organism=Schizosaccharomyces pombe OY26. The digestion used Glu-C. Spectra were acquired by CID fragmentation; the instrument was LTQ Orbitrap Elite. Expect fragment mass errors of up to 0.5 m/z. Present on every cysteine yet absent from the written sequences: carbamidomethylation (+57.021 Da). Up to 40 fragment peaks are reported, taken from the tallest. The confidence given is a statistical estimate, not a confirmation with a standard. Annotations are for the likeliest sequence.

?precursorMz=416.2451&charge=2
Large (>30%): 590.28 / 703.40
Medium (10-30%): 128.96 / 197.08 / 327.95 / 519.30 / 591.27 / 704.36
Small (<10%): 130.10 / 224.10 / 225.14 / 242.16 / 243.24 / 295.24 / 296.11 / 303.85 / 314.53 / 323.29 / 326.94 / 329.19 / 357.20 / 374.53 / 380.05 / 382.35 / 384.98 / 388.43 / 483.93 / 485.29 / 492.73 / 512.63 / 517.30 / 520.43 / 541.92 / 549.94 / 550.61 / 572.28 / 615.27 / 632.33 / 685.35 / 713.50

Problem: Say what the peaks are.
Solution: y4 (519.30); y5 +A (590.28); y6 +L (703.40); b2 +KL (242.16); y5-H2O (572.28); y6-H2O (685.35); b2-H2O (224.10); b2-NH3 (225.14); b3-H2O (295.24); y4 M+1 (520.43); y5 M+1 (591.27); y6 M+1 (704.36)

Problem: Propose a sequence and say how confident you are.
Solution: KLATRGW
How sure: 0.98

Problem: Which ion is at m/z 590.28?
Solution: Identity of m/z 590.28: y5 - the last 5 residues (ATRGW), charge 1+.